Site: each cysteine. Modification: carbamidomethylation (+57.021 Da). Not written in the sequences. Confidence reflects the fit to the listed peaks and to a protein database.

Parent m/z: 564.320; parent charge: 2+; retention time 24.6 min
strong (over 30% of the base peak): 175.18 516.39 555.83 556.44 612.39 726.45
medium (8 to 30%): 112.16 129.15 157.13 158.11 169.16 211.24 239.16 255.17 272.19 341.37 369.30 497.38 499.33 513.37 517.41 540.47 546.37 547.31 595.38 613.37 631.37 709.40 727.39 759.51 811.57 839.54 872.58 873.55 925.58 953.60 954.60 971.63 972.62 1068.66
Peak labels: 129.15 a1 | 157.13 y1-18 | 175.18 y1 | 239.16 b2-17 | 272.19 y2-17 | 341.37 a3 | 369.30 b3 | 497.38 b4 | 499.33 y4-17 | 516.39 y4 | 517.41 y4 13C | 595.38 b5-17 | 612.39 b5 | 631.37 y5 | 709.40 b6-17 | 726.45 b6 | 727.39 b6 13C | 759.51 y6 | 811.57 a7 | 839.54 b7 | 872.58 y7 | 873.55 y7 13C | 925.58 a8 | 953.60 b8 | 971.63 y8 | 972.62 y8 13C
Likeliest peptide: RVLQDNINR
P(correct): 0.99
Formula: C46H82N18O15; Theoretical neutral mass: 1126.6207 Da; Matched intensity: 63%; Order not shown by the fragments: none

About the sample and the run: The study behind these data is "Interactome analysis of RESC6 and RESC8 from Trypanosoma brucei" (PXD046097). Sample: Trypanosoma brucei. Conditions of this sample: strain: procyclic form 29-13; material: mitochondrial extract; extract: streptavidin pulldown of biotinylated proteins; genotype: parental (no TurboID). Proteolysis: trypsin. Fragmentation by HCD; spectra measured on Orbitrap Fusion Lumos. Fragment m/z values are accurate only to about 0.5.